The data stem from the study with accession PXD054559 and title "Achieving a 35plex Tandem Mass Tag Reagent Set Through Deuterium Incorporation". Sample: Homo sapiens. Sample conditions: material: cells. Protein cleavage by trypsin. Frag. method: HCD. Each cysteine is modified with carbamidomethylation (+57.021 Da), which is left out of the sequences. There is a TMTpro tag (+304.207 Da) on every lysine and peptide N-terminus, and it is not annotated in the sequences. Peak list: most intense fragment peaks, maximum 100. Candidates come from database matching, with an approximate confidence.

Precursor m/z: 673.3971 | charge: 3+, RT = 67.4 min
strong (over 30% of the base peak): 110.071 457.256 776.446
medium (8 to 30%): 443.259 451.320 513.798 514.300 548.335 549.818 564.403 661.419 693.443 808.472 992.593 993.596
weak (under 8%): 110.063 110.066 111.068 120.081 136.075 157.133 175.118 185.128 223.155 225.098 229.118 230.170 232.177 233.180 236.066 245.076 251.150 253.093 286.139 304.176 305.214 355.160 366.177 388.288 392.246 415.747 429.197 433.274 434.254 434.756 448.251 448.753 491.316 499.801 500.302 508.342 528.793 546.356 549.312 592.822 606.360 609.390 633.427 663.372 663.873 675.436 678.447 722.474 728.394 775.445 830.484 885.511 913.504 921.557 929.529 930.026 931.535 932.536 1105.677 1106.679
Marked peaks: 451.320 is y1 +K | 564.403 is y2 +I | 693.443 is y3 +E | 808.472 is y4 +D | 921.557 is y5 +L | 992.593 is y6 +A | 1105.677 is y7 +L | 392.246 is b1 +S | 491.316 is b2 +V | 548.335 is b3 +G | 661.419 is b4 +I | 776.446 is b5 +D | 913.504 is b6 +H | 457.256 is b6^2+ | 513.798 is b7^2+ +L | 549.312 is b8^2+ +A | 663.372 is b10^2+ +LD | 675.436 is y3-18 | 448.251 is b6-18^2+ | 633.427 is a4 | 885.511 is a6 | 157.133 is LA-28 internal | 185.128 is LA internal | 223.155 is HL-28 internal | 225.098 is DH-28 internal | 229.118 is ID internal | 245.076 is DE internal | 251.150 is HL internal | 253.093 is DH internal | 286.139 is GID internal | 366.177 is IDH internal | 429.197 is ALDE internal | 110.071 is immonium H | 305.214 is tag ion | 448.753 is b6-18^2+ 13C | 514.300 is b7^2+ 13C | 993.596 is y6 13C
Matches:
  SVGIDHLALDEIK 99%
Modified residues: only the fixed ones | Molecular formula: C78[13C]14H154N18[15N]4O27 | Theoretical neutral mass: 2017.1705 Da | Precursor mass error: -0.5 ppm | Explained intensity: 80% | Bond coverage: 12 of 12 | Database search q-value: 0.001 | Source protein: Glyoxylate reductase/hydroxypyruvate reductase (GRHPR, Q9UBQ7) | Organism: Homo sapiens | Neutral mass: 2017.169 Da | Cleavage: one end was not made by the enzyme | Order taken from the database: none